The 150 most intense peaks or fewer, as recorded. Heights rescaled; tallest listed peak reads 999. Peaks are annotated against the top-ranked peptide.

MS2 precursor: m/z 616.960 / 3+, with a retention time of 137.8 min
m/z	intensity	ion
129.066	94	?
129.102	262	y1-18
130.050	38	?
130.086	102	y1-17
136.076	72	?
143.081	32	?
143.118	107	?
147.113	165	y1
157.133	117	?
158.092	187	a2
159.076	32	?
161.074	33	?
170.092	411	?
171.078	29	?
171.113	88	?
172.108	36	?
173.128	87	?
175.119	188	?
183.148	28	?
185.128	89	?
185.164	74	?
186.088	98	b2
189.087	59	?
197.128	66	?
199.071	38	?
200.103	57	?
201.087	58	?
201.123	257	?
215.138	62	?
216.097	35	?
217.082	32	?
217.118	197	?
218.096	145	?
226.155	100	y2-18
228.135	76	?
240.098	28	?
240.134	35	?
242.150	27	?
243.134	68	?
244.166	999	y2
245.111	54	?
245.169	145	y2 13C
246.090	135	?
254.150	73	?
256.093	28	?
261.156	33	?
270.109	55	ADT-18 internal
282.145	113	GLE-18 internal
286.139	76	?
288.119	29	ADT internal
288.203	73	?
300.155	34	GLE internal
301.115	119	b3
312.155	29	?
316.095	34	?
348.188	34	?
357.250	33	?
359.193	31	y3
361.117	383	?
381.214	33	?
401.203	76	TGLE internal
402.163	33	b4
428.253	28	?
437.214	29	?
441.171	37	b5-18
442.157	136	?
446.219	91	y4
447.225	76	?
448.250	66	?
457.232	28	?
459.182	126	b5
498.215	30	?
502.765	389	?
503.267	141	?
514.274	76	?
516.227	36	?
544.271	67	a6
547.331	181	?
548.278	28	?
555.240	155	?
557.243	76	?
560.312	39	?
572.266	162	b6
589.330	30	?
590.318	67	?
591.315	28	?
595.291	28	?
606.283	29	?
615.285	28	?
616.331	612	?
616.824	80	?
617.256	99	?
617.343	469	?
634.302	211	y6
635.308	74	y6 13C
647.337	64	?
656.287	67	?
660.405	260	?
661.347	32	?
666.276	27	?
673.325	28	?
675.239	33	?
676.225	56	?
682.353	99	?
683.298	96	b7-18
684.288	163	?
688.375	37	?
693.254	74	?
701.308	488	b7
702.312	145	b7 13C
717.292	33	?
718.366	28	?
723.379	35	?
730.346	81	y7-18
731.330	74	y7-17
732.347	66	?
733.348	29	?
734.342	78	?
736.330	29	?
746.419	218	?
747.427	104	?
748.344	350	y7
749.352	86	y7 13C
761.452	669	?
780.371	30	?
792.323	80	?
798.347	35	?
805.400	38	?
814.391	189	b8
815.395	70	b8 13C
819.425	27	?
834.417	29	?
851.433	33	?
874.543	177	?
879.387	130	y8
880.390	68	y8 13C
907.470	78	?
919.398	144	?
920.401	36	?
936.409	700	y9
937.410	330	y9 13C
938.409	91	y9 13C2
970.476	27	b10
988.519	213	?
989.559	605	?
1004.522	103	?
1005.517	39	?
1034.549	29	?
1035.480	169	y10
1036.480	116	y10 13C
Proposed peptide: (+57.02)-GADTGLEIVGMNSTSDPK 65%; or none of these 35%

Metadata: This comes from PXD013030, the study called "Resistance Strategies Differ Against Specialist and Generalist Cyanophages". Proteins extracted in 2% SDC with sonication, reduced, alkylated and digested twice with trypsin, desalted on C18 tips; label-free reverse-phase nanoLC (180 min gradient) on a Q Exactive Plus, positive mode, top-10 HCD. Conditions of this sample: organism: Synechococcus; treatment: cyanophage infection. Proteins were subjected to digestion with trypsin. Fragmentation was done with HCD.